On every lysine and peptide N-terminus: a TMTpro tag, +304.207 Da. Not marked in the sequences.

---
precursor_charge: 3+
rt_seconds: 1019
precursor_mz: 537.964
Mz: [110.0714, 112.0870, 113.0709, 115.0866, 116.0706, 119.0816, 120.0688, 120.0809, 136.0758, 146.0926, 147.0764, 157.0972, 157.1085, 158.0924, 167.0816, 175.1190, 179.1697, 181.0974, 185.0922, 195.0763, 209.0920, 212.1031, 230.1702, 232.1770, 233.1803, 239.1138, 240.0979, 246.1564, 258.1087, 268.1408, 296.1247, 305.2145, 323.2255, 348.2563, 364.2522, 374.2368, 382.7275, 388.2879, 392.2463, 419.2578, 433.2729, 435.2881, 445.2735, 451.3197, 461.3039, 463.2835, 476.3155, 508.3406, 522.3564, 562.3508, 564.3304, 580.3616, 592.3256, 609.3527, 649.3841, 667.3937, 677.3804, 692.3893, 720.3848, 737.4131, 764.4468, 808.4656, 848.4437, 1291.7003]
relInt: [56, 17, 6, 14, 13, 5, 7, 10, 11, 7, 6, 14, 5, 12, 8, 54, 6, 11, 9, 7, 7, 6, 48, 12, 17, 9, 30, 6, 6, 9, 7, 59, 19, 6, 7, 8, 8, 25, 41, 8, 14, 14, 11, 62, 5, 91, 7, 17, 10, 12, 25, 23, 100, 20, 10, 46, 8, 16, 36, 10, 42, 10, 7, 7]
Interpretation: SAEQQPSEK
Estimated confidence: 99%
Not ruled out: none
PTMs: only the fixed ones | Molecular formula: C56[13C]14H116N14[15N]4O24 | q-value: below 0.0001 | From protein: Calpastatin (CAST, P20810) | Precursor neutral mass: 1610.870 Da | Stretches of unproven order: none
Peak identities: y1+ = 451.3197; y2+ = 580.3616; y3+ = 667.3937; y4+ = 764.4468; y4++ = 382.7275; b1+ = 392.2463; b2+ = 463.2835; b3+ = 592.3256; b4+ = 720.3848; b5+ = 848.4437; y2-H2O+ = 562.3508; y3-H2O+ = 649.3841; b2-H2O+ = 445.2735; a1+ = 364.2522; a2+ = 435.2881; a3+ = 564.3304; a4+ = 692.3893; int. PS-CO = 157.0972; int. PS-H2O = 167.0816; int. PS = 185.0922; int. EQ-H2O = 240.0979; int. EQ = 258.1087; whole tag = 305.2145

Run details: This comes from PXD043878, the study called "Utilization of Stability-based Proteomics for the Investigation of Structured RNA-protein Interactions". Organism(s): Homo sapiens. Sample conditions: strain: LNCaP; material: nuclear lysate. Cleavage enzyme: trypsin. Which instrument and fragmentation? Orbitrap Exploris 480 and HCD.